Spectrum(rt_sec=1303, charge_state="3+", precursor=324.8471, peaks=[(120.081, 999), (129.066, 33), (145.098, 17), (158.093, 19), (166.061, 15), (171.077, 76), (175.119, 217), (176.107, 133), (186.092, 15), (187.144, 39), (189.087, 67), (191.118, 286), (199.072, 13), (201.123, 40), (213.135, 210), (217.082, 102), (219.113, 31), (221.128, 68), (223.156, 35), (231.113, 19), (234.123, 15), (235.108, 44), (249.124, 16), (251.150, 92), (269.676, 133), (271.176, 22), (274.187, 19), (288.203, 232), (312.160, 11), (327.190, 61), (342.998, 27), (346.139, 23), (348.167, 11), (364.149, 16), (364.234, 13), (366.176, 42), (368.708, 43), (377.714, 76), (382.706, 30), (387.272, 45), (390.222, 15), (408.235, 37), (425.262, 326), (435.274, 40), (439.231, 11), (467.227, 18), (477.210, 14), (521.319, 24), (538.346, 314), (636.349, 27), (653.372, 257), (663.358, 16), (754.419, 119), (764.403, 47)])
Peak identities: 175.12 y1, 288.20 y2, 425.26 y3, 213.14 y3^2, 538.35 y4, 269.68 y4^2, 653.37 y5, 327.19 y5^2, 754.42 y6, 377.71 y6^2, 219.11 b2, 158.09 y1-NH3, 271.18 y2-NH3, 408.24 y3-NH3, 521.32 y4-NH3, 636.35 y5-NH3, 368.71 y6-H2O^2, 191.12 a2, 189.09 int(TD-CO), 199.07 int(TD-H2O), 217.08 int(TD), 221.13 int(FT-CO), 223.16 int(LH-CO), 231.11 int(FT-H2O), 249.12 int(FT), 251.15 int(LH), 346.14 int(FTD-H2O), 364.15 int(FTD), 364.23 int(LHL), 366.18 int(DLH), 467.23 int(TDLH), 120.08 imm F
Call: AFTDLHLR [confident]
Precursor error: +0.6 ppm
Matched intensity: 85%
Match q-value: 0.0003
Protein's organism: Homo sapiens
Residues the ladder does not order: A1-F2

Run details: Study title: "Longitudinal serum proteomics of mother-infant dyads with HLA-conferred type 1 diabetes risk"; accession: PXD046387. Material from Homo sapiens was analysed. Experimental condition: material: cord blood serum; clinical group: HLA-conferred type 1 diabetes risk; time: birth. enzyme=trypsin. Instrument used: Q Exactive HF. Fragmentation used: HCD.